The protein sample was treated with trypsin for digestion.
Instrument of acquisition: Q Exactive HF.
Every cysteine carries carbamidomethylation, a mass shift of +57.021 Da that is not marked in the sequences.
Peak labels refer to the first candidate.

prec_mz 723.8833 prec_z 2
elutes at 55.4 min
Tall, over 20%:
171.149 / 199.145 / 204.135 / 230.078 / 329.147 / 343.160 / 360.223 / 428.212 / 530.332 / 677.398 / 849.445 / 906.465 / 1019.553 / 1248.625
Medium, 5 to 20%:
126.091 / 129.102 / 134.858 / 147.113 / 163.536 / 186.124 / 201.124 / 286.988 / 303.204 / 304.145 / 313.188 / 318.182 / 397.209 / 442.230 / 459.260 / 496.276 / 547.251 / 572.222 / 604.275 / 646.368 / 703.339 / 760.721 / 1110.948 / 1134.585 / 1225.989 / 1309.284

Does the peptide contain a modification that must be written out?
Modified: yes (acetylation on K10).

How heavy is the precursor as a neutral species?
Applying (m/z − 1.00728) × 2 yields 1445.752 Da.

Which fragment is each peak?
126.09 is imm(K(ac)-NH3), 129.10 is y1-H2O, 147.11 is y1, 171.15 is a2, 186.12 is y2-H2O, 199.15 is b2, 204.14 is y2, 230.08 is ND internal, 303.20 is y3, 313.19 is b3, 318.18 is FK[Acetyl] internal, 329.15 is VND internal, 343.16 is NDL internal, 360.22 is y4, 428.21 is b4, 442.23 is VNDL internal, 530.33 is y5, 677.40 is y6, 849.45 is y8, 906.47 is y9, 1019.55 is y10, 1134.59 is y11, 1248.63 is y12

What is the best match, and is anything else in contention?
  VVNDLGGDFK[Acetyl]GVGK 99%

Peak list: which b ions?
b2, b3 and b4.

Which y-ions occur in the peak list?
y1, y2, y3, y4, y5, y6, y8, y9, y10, y11 and y12.

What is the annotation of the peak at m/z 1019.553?
The peak at m/z 1019.553 comes from y10, that is, the last 10 residues (LGGDFKGVGK), charge 1+.